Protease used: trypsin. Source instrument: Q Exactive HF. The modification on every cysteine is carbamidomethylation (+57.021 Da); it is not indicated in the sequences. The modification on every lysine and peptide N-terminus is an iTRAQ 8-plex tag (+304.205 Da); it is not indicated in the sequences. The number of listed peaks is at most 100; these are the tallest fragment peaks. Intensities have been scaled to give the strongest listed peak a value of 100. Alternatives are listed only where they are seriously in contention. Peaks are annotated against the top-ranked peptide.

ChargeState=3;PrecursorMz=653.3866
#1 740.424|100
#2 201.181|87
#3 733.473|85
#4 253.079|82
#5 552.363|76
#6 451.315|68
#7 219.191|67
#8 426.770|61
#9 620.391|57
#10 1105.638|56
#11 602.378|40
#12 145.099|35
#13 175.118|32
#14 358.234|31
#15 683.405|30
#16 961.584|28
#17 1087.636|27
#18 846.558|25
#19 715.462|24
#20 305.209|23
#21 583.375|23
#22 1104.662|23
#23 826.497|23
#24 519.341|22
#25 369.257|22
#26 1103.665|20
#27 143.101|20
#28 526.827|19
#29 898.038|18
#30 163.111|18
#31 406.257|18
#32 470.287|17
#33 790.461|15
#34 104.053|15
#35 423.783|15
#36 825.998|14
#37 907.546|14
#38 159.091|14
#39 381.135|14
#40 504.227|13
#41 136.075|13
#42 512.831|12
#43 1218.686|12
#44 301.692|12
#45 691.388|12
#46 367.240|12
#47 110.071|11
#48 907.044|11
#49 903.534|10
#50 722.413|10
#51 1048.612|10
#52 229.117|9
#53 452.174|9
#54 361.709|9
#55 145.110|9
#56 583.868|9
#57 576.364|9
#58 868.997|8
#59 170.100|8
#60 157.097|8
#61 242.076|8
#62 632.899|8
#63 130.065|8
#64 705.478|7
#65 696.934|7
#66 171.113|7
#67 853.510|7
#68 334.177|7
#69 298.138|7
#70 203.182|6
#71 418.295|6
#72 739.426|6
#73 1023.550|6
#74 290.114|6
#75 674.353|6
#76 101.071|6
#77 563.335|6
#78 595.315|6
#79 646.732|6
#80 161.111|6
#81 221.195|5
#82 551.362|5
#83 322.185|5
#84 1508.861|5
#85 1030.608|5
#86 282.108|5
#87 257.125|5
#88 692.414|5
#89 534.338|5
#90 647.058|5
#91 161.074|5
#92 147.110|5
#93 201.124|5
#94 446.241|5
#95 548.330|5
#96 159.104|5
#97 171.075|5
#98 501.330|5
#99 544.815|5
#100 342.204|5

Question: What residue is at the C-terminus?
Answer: K = lysine.

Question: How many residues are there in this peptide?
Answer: It contains 13 residues.

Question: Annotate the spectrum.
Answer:
104.053: imm. M
290.114: internal-GMT
305.209: tag ion
342.204: y3^2+
361.709: y4-H2O^2+
406.257: b1
451.315: y1
501.330: b2-H2O
519.341: b2
552.363: y2
602.378: b3-H2O
620.391: b3
683.405: y3
705.478: a4
715.462: b4-H2O
722.413: y4-H2O
733.473: b4
740.424: y4
846.558: b5
853.510: y5
961.584: b6
1030.608: b7-H2O
1048.612: b7
1087.636: b8-H2O
1105.638: b8

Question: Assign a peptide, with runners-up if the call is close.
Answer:
* TLTIIDSGIGMTK, 99%

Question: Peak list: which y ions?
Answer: y1, y2, y3, y4 and y5.

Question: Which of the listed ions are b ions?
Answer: b1, b2, b3, b4, b5, b6, b7 and b8.